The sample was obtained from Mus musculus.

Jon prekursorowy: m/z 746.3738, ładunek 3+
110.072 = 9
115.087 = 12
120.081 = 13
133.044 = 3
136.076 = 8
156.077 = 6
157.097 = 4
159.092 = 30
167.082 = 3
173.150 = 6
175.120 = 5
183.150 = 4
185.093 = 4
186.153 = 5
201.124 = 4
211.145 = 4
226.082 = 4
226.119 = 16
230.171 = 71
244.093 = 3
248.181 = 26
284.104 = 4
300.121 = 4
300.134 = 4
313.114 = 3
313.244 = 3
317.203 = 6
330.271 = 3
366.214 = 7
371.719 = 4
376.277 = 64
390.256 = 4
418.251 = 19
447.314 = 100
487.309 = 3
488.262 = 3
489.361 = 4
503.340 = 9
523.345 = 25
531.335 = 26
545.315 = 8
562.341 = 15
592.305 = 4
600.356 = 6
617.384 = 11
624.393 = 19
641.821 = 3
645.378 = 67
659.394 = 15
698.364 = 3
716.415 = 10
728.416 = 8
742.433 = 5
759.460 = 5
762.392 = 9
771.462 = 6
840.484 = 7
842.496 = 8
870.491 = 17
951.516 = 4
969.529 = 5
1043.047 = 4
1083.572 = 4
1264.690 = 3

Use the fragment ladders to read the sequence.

Precursor m/z 746.3738, charge 3+, neutral mass 2236.100 Da.

The y series goes from the C-terminus, and its starting value is water plus a proton (19.018):
y1 376.277: +357.259 = K(+229.16)
y2 523.345: +147.068 = F
y3 624.393: +101.048 = T
y4 771.462: +147.069 = F
Going from the last y ion to the whole peptide (MH+): 1465.64 = an unassigned stretch

From the N-terminus, the b series, with one proton (1.007) as its origin:
b1 317.203: +316.196 = S with the terminal +229.16
b2 418.251: +101.048 = T
b3 531.335: +113.084 = L/I
b4 645.378: +114.043 = N
b5 742.433: +97.055 = P
b6 870.491: +128.058 = Q

b 870.491 plus y 771.462 differs from the neutral mass plus two protons by 596.16 = an unassigned stretch

Partial sequence: [+229.1629]-STLNPQ<gap 596.16>FTFK[+229.1629]. L = Leu or Ile.

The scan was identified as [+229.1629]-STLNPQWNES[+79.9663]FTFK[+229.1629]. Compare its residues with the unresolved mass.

WNES[+79.9663] accounts for the 596.16 gap (calc. 596.163).
The whole peptide comes to 2236.097 Da, against 2236.100 measured.

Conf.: 99%
Matched peaks:
376.28 → y1
523.35 → y2
624.39 → y3
771.46 → y4
317.20 → b1
418.25 → b2
531.34 → b3
645.38 → b4
742.43 → b5
870.49 → b6
840.48 → y5-H3PO4
969.53 → y6-H3PO4
1083.57 → y7-H3PO4
390.26 → a2
503.34 → a3
617.38 → a4
842.50 → a6
226.08 → int. NE-H2O
226.12 → int. PQ
244.09 → int. NE
120.08 → imm(F)
159.09 → imm(W)
230.17 → whole tag